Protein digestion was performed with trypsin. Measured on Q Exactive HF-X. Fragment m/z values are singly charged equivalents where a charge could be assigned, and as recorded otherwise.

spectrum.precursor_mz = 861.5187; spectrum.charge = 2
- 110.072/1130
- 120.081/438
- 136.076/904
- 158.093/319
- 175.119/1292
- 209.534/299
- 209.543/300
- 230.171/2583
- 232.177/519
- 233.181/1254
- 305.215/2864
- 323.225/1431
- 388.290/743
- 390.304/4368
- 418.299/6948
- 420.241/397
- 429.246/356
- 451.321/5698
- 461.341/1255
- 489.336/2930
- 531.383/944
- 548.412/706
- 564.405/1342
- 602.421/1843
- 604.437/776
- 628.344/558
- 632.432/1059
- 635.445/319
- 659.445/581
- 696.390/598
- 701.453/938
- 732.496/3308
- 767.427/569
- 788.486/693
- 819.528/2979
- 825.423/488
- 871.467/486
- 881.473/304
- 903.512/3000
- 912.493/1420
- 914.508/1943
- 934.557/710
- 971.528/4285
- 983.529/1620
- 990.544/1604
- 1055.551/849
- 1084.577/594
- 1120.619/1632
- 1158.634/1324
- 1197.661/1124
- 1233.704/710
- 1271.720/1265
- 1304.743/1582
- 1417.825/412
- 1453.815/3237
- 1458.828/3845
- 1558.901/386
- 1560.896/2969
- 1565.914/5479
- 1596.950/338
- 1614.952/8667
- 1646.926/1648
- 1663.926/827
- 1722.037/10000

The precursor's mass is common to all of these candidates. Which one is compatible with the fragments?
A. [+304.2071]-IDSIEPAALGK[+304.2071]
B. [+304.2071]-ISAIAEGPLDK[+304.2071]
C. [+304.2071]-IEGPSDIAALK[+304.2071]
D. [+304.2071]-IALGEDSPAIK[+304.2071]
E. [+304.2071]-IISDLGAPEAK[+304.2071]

D, peptide [+304.2071]-IALGEDSPAIK[+304.2071].

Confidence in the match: 0.99
Explained peaks:
305.215  tag ion
390.304  a_1
418.299  b_1
451.321  y_1
461.341  a_2
489.336  b_2
564.405  y_2
602.421  b_3
635.445  y_3
659.445  b_4
732.496  y_4
788.486  b_5
819.528  y_5
903.512  b_6
934.557  y_6
990.544  b_7
1120.619  y_8
1158.634  b_9
1233.704  y_9
1271.720  b_10
1304.743  y_10
1722.037  prec